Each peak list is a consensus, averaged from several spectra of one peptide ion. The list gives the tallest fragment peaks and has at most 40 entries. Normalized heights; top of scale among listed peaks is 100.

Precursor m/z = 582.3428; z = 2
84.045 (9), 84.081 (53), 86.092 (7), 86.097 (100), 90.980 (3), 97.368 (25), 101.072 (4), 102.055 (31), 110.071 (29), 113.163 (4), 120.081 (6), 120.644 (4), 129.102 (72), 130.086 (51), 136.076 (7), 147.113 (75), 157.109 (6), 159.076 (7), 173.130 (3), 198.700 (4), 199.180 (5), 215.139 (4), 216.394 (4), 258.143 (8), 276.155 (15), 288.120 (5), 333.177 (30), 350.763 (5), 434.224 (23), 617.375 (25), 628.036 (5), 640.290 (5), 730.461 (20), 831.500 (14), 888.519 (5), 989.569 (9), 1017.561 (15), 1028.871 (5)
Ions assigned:
m/z 86.097: imm. L/I
m/z 147.113: y1
m/z 129.102: y1-H2O
m/z 84.081: imm. K-NH3
m/z 130.086: y1-NH3
m/z 102.055: imm. E
m/z 333.177: y3
m/z 617.375: b5
m/z 434.224: y4
m/z 730.461: b6
m/z 276.155: y2
m/z 1017.561: b9
m/z 831.500: b7
m/z 84.045: imm. E-H2O
m/z 989.569: y9-H2O
m/z 258.143: y2-H2O
m/z 136.076: imm. Y
m/z 159.076: internal-TG
m/z 888.519: b8
m/z 288.120: internal-TGE
m/z 215.139: internal-LT
Possible identities: {"RLAYLLTGEK": "99%"}
Formula: C53H90N14O15
Calculated monoisotopic mass: 1162.6710 Da
Matched intensity: 82%
Source protein: Type IV methyl-directed restriction enzyme EcoKMcrB subunit (mcrB, P15005)
Protein's organism: Escherichia coli
Order taken from the database: R1-L5

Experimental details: Source organism: Escherichia coli. Tandem mass spectra were obtained by HCD.